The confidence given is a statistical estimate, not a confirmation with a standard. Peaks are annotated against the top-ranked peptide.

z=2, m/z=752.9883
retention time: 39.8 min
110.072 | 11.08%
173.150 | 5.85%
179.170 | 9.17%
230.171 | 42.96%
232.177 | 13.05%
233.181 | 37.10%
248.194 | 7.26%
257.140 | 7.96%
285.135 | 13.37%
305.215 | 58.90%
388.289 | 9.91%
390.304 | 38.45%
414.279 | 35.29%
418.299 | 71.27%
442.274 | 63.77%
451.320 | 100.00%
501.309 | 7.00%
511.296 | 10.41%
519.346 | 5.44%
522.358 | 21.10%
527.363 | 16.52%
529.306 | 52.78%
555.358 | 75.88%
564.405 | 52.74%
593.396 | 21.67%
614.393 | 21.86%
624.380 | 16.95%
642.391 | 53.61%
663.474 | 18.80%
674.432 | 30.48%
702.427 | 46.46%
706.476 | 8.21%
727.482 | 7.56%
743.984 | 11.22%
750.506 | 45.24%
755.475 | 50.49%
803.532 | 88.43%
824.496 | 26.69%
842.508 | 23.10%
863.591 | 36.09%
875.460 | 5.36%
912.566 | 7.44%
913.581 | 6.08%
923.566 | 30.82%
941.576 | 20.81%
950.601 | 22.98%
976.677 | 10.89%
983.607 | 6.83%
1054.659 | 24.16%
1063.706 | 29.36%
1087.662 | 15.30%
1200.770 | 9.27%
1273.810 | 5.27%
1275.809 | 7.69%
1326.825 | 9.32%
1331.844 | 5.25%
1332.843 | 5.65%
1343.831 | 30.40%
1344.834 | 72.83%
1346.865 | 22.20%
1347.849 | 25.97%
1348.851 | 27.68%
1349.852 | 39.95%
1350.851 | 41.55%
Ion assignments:
y_1 451.320
y_2 564.405
y_3 663.474
y_4 750.506
y_5 863.591
y_6 976.677
y_7 1063.706
b_1 442.274
b_2 529.306
b_3 642.391
b_4 755.475
b_5 842.508
b_6 941.576
b_7 1054.659
b_2-H2O 511.296
b_3-H2O 624.380
b_5-H2O 824.496
b_6-H2O 923.566
a_1 414.279
a_2 501.309
a_3 614.393
a_4 727.482
a_6 913.581
precursor-H2O++ 743.984
imm(H) 110.072
tag ion 305.215
Interpretation: [TMTpro]-HSILSVLK[TMTpro]
Estimated confidence: firm, 99%
Calculated mass: 1503.9634 Da | Mass error: -0.9 ppm | Intensity explained: 47% | Backbone bonds with an ion: 7 of 7 | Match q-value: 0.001 | Species: Homo sapiens | Observed mass: 1503.962 Da | Peptide ends: one end was not made by the enzyme

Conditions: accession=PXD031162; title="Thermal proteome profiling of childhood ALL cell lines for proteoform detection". Sample species: Homo sapiens. Sample details: material: cells; health: childhood B cell precursor acute lymphoblastic leukemia; extract: soluble protein after heat treatment; fraction: 56. Enzymatic digestion was performed using trypsin. Tandem mass spectra were obtained on Q Exactive HF by means of HCD fragmentation.